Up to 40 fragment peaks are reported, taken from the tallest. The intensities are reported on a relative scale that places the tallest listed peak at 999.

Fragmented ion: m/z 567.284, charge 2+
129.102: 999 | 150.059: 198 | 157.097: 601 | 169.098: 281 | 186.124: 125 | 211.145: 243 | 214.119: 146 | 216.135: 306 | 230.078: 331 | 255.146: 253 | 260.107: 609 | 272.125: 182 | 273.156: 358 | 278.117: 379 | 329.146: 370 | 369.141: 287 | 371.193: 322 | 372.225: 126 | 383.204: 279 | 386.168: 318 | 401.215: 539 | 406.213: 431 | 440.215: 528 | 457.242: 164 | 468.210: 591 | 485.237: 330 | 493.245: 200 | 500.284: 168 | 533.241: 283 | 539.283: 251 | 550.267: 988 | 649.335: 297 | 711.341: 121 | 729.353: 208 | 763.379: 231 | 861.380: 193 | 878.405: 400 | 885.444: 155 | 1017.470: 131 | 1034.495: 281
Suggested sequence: VGVDNVGSKQM
Chance of being right: 0.99
PTMs: none; Monoisotopic mass: 1132.5547 Da; Bonds covered: 10 of 10; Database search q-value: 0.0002; Protein's organism: Caenorhabditis elegans; Termini: one end was not made by the enzyme; Stretches of unproven order: none
Matched peaks:
ion	m/z
y_1	150.059
y_2	278.117
y_3	406.213
y_4	493.245
y_5	550.267
y_6	649.335
y_7	763.379
y_8	878.405
y_10	1034.495
b_2	157.097
b_4	371.193
b_5	485.237
y_2-18	260.107
y_5-17	533.241
y_8-17	861.380
y_10-17	1017.470
b_5-17	468.210
a_2	129.102
a_5	457.242
internal NV-28	186.124
internal NV	214.119
internal SK	216.135
internal DN	230.078
internal GSK-18	255.146
internal GVD	272.125
internal GSK	273.156
internal VDN	329.146
internal VGSK	372.225
internal GVDN	386.168
internal GSKQ	401.215

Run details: Sample origin: Caenorhabditis elegans. Sample conditions: strain: syp-4::ha(ie29); gfp::cosa-1(meIs8); genotype: HA-tagged SYP-4, GFP-tagged COSA-1; material: meiotic nuclei from germline; time: young adult (48 hours after L1); medium: peptone-enriched nematode growth medium with E. coli OP50; treatment: bait: anti-HA antibody (SYP-4::HA); extract: anti-HA immunoprecipitation, in-gel digestion. Digestion: chymotrypsin.